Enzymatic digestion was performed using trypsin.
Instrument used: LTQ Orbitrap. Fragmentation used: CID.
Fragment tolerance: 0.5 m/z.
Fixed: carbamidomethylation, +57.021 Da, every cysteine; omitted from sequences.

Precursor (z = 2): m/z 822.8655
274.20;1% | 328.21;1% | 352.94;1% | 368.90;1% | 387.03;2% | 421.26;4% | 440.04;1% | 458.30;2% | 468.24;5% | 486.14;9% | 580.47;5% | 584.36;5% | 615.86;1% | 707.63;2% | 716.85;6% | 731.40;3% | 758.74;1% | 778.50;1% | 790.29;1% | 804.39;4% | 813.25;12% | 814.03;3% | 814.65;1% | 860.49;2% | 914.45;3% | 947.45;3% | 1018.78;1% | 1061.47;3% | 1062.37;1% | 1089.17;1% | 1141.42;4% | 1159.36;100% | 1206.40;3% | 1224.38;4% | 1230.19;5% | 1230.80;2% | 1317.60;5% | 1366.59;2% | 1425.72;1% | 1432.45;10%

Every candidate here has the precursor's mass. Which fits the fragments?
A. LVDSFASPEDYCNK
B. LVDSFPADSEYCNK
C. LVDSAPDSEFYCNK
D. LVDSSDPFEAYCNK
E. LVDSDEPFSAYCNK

Best fit: C
Looking at matched b and y ions, we get 10 for A, 11 for B, 17 for C, 10 for D and 10 for E.

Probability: 99%
Annotated peaks:
  421.26 y3+
  458.30 a5+
  468.24 b5-H2O+
  486.14 b5+
  580.47 y9++
  584.36 y4+
  716.85 y12++
  731.40 y5+
  914.45 b9+
  947.45 y7+
  1061.47 b10+
  1141.42 y9-H2O+
  1159.36 y9+
  1206.40 b11-H2O+
  1224.38 b11+
  1317.60 y11+
  1366.59 b12-H2O+
  1432.45 y12+